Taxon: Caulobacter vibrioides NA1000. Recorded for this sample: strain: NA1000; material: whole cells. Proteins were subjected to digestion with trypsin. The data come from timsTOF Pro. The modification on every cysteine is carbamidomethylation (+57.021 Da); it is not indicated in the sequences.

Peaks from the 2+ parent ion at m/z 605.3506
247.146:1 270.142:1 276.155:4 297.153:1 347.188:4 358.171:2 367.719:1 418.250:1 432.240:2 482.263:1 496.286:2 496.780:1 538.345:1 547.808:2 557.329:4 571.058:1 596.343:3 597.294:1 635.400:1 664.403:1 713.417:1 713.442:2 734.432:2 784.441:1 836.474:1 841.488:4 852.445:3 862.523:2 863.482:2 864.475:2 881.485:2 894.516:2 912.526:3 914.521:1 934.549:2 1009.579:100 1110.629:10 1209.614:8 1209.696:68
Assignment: VTPAQRPIAEK (prob. 99%)
Chemical formula: C53H92N16O16; Theoretical neutral mass: 1208.6877 Da; Error: -0.9 ppm; Intensity explained: 83%; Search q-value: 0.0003; Protein match: Peptide methionine sulfoxide reductase MsrA 2 (msrA2, Q9A9E9); Position in protein: 125-135; Neutral mass: 1208.687 Da
Matched peaks:
247.146 1 unknown
270.142 1 int. TPA
276.155 4 y2+
297.153 1 int. PAQ
347.188 4 y3+
358.171 2 unknown
367.719 1 unknown
418.250 1 unknown
432.240 2 unknown
482.263 1 unknown
496.286 2 y9-H2O++
496.780 1 y9-NH3++
538.345 1 unknown
547.808 2 unknown
557.329 4 y5+
571.058 1 unknown
596.343 3 precursor-H2O++
597.294 1 unknown
635.400 1 unknown
664.403 1 unknown
713.417 1 unknown
713.442 2 unknown
734.432 2 unknown
784.441 1 unknown
836.474 1 unknown
841.488 4 y7+
852.445 3 unknown
862.523 2 unknown
863.482 2 unknown
864.475 2 unknown
881.485 2 unknown
894.516 2 y8-H2O+
912.526 3 y8+
914.521 1 unknown
934.549 2 b9+
1009.579 100 y9+
1110.629 10 y10+
1209.614 8 unknown
1209.696 68 precursor+